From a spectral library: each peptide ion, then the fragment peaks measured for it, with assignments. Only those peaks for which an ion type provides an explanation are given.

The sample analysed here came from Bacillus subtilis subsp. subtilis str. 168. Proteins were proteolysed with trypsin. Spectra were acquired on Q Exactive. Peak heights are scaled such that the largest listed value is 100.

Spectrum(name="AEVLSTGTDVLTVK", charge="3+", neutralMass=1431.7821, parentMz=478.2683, MZ=np.array([102.055, 129.102, 130.086, 131.082, 147.112, 159.077, 161.092, 173.092, 173.129, 183.113, 185.165, 187.108, 189.086, 201.087, 201.123, 213.160, 215.102, 229.119, 246.181, 300.156, 347.230, 442.298, 460.315, 559.378, 674.410, 814.468, 832.475, 1002.548]), intensity=np.array([33, 32, 22, 5, 42, 9, 9, 100, 22, 17, 68, 14, 6, 95, 19, 21, 5, 6, 16, 22, 17, 6, 22, 17, 10, 6, 6, 25]), ion=["E immonium", "y1-H2O", "y1-NH3", "int. TG-CO", "y1", "int. TG", "int. ST-CO", "a2", "int. LS-CO", "int. LS-H2O", "int. VL-CO", "int. DV-CO", "int. ST", "b2", "int. LS", "int. VL", "int. DV", "int. EV", "y2", "b3", "y3", "y4-H2O", "y4", "y5", "y6", "y8-H2O", "y8", "y10-H2O"])
P(correct): 99%